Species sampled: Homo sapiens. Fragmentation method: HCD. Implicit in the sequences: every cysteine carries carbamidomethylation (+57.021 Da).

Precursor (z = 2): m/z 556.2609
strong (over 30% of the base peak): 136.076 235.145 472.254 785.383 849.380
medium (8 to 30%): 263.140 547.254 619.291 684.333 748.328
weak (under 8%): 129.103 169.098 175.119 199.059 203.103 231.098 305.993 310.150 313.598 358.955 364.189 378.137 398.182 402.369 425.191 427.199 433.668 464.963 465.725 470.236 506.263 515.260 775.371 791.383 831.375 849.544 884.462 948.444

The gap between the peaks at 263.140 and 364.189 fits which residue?
For a gap of 101.049, the match is threonine (T), with residue mass 101.048.

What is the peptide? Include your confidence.
#1 YVTEM(ox)PAER [99%]

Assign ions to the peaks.
mz,ion
136.076,Imm-Y
169.098,int. PA
175.119,y1
203.103,int. TE-CO
231.098,int. TE
235.145,a2
263.140,b2
310.150,y5++
364.189,b3
378.137,int. TEM(ox)
425.191,y7++
465.725,y8-H2O++
472.254,y4
547.254,precursor-H2O++
619.291,y5
684.333,y6-CH4SO
748.328,y6
785.383,y7-CH4SO
831.375,y7-H2O
849.380,y7
948.444,y8

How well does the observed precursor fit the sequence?
Using the theoretical m/z of 556.2581, one obtains an error of +5.1 ppm.

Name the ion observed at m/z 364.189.
The annotation at m/z 364.189 is b3, which stands for the first 3 residues (YVT), charge 1+.

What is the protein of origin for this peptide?
Short-chain specific acyl-CoA dehydrogenase, mitochondrial (ACADS, P16219), residues 372 to 380.